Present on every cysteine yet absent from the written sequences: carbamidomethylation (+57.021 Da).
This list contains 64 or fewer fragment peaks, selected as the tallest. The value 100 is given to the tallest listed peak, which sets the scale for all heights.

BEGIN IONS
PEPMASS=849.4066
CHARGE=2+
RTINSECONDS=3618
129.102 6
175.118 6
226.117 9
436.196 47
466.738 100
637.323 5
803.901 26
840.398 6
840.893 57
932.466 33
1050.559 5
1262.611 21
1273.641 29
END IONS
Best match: LCTIYDKRPDTCR
Match confidence: 0.90
Mods: only the fixed ones
Explained intensity: 77%
Cleavages seen: 3 of 12
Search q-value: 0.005
From protein: Fe-S-oxidoreductase (PP_5042, Q88CY7)
Species: Pseudomonas putida
Order not fixed by the main ion series: L1-D6, K7-D10, T11-C12
Ions assigned: 175.12 [y1], 436.20 [y3], 466.74 [y7++], 840.40 [precursor-H2O++], 840.89 [precursor-NH3++], 932.47 [y7], 1262.61 [b10]

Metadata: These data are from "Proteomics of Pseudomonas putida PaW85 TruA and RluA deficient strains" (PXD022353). The analysed material came from Pseudomonas putida KT2440. Sample details: strain: PaW85 (KT2440 isogenic); material: whole cells; genotype: rluA deletion; medium: M9 glucose + casamino acids; time: mid-log phase. Proteins were proteolysed with trypsin. What were the spectra measured on? LTQ Orbitrap XL.